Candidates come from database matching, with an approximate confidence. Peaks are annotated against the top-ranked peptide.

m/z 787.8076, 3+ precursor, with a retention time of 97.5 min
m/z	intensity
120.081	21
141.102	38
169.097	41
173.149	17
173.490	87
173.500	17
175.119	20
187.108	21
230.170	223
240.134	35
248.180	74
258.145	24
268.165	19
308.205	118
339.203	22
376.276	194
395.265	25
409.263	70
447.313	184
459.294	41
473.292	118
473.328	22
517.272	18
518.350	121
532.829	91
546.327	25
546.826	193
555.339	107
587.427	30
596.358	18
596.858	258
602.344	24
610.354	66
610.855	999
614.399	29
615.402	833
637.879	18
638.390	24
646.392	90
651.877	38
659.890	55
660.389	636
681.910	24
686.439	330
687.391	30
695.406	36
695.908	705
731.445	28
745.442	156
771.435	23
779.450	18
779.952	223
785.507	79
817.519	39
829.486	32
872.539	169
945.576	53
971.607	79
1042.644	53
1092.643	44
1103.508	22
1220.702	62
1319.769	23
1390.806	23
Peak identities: b6++ 610.855 | y4+ 615.402 | b8++ 695.908 | b7++ 660.389 | y5+ 686.439 | intact tag 230.170 | b10-H2O++ 779.952 | y1+ 376.276 | b5++ 546.826 | y2+ 447.313 | y7+ 872.539 | b9++ 745.442 | y3+ 518.350 | y4++ 308.205 | b4++ 473.292 | y6+ 785.507 | y8+ 971.607 | b3++ 409.263 | b6+ 1220.702 | b4+ 945.576 | y9+ 1042.644 | b5+ 1092.643 | internal AP 169.097 | b3+ 817.519 | b7-NH3++ 651.877 | internal AP-CO 141.102 | internal APA 240.134 | b11-H2O++ 829.486 | b8-NH3++ 687.391 | b1+ 587.427 | internal AVS 258.145 | b6-NH3++ 602.344 | b8+ 1390.806 | b7+ 1319.769 | internal VAPA 339.203 | internal VS 187.108 | imm(F) 120.081 | internal VAP 268.165
Ranking: {"[TMT6plex]-K[TMT6plex]TEQFQVAVSVAPAAK[TMT6plex]": "99%"}
Formula: C99[13C]12H184N23[15N]3O29; Intensity explained: 83%; Cleavages seen: 14 of 15; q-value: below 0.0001

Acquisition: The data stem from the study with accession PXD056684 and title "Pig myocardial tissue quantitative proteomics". The sample originates from Sus scrofa domesticus. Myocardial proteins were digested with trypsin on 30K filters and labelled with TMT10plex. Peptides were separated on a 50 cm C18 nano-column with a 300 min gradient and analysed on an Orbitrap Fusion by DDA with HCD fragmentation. The digesting enzyme was trypsin. Which instrument and fragmentation? Orbitrap Fusion and HCD.